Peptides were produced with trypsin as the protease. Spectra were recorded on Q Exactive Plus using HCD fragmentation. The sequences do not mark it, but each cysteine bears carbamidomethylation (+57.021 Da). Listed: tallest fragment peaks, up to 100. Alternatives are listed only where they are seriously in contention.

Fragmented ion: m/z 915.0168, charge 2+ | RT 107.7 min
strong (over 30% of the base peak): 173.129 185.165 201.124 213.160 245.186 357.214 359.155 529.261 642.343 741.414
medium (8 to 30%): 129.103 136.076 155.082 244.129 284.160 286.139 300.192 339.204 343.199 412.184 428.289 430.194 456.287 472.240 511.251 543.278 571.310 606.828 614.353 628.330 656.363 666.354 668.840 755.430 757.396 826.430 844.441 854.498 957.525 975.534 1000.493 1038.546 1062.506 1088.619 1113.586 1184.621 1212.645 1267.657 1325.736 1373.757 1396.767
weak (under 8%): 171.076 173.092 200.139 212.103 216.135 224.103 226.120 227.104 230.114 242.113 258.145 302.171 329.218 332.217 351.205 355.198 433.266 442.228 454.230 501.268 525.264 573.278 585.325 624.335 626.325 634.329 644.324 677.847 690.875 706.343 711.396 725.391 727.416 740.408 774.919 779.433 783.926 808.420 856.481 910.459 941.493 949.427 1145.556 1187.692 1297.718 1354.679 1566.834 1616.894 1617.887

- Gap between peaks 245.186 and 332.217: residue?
  Subtraction gives 87.031, which matches the residue mass of serine (S) (87.032).

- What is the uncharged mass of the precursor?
  (m/z − 1.00728) × 2 = 1828.019 Da.

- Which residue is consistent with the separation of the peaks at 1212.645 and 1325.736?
  A residue mass of 113.084, that of leucine or isoleucine (L/I), matches the observed gap of 113.091.

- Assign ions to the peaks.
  {"y2": 245.186, "y3": 332.217, "y4": 433.266, "y9": 975.534, "y10": 1088.619, "y11": 1187.692, "y13": 1373.757, "b2": 213.160, "b3": 300.192, "b4": 357.214, "b5": 456.287, "b6": 571.310, "b7": 642.343, "b8": 741.414, "b9": 854.498, "b12": 1212.645, "b12^2": 606.828, "b13": 1325.736, "b14": 1396.767, "y9-H2O": 957.525, "y17-H2O^2": 856.481, "b4-H2O": 339.204, "b7-H2O": 624.335, "b15-H2O^2": 740.408, "b16-H2O": 1566.834, "b16-H2O^2": 783.926, "a2": 185.165, "a4": 329.218, "a5": 428.289, "a7": 614.353, "int AT-H2O": 155.082, "int AT": 173.092, "int IS-CO": 173.129, "int IS": 201.124, "int DK-CO": 216.135, "int DK": 244.129, "int ISG": 258.145, "int TSL-H2O": 284.160, "int VDA": 286.139, "int TSL": 302.171, "int DKD": 359.155, "int IDKD": 472.240}

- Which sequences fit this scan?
  VISGVDAVIDKDLATSLL [99%]